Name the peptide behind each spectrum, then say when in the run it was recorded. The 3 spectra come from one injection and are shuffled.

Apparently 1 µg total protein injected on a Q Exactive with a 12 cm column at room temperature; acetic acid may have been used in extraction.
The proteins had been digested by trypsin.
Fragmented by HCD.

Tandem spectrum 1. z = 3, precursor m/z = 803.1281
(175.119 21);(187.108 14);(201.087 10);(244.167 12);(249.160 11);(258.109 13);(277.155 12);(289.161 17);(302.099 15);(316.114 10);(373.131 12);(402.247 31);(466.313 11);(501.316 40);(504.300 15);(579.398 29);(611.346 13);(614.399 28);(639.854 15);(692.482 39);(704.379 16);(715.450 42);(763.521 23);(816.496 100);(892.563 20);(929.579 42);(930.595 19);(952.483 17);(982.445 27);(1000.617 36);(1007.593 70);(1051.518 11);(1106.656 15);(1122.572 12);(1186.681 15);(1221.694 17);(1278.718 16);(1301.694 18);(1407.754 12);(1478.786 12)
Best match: RPLVIIAEDVDGEALTTLVLNR, very strong, 99%
Assigned peaks: [(175.119, "y1"), (289.161, "y2"), (402.247, "y3"), (501.316, "y4"), (614.399, "y5"), (715.450, "y6"), (816.496, "y7"), (929.579, "y8"), (1000.617, "y9"), (1186.681, "y11"), (466.313, "b4"), (579.398, "b5"), (692.482, "b6"), (763.521, "b7"), (892.563, "b8"), (1007.593, "b9"), (504.300, "b9 2+"), (1106.656, "b10"), (1221.694, "b11"), (611.346, "b11 2+"), (1278.718, "b12"), (639.854, "b12 2+"), (1407.754, "b13"), (704.379, "b13 2+"), (1478.786, "b14"), (201.087, "int. AE"), (258.109, "int. GEA"), (302.099, "int. DGE"), (316.114, "int. AED")]
Elution time: 76.6 minutes

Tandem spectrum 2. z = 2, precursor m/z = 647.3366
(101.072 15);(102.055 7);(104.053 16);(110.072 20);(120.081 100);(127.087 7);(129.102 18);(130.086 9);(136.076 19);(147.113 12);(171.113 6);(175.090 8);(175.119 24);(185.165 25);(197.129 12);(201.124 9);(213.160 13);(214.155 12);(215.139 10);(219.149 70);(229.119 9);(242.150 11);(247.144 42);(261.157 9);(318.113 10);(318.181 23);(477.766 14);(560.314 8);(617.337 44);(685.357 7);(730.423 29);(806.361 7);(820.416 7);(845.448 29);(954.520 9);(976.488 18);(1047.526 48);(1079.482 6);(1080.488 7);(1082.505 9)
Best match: FVAMDLGGTNLR, very strong, 99%
Assigned peaks: [(175.119, "y1"), (560.314, "y5"), (617.337, "y6"), (730.423, "y7"), (845.448, "y8"), (976.488, "y9"), (1047.526, "y10"), (247.144, "b2"), (318.181, "b3"), (219.149, "a2"), (171.113, "int. VA"), (201.124, "int. DL-CO"), (229.119, "int. DL"), (318.113, "int. AMD"), (104.053, "imm(M)"), (120.081, "imm(F)")]
Elution time: 48.5 minutes

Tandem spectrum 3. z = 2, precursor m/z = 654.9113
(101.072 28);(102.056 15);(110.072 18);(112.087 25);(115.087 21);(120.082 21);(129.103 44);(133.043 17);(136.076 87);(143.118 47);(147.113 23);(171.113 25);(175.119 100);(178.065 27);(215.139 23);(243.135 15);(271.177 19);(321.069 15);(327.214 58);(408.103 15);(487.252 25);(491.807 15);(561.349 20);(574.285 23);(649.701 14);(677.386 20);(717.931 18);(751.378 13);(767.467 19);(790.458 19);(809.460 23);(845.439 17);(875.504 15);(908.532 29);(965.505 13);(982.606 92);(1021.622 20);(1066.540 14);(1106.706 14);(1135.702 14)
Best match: GLRPSQIGVILR, very strong, 99%
Assigned peaks: [(175.119, "y1"), (982.606, "y9"), (491.807, "y9 2+"), (171.113, "b2"), (327.214, "b3"), (809.460, "b8"), (908.532, "b9"), (1021.622, "b10"), (271.177, "y2-NH3"), (561.349, "y10-NH3 2+"), (143.118, "a2"), (101.072, "imm(Q)"), (112.087, "imm(R-NH3)")]
Elution time: 39.7 minutes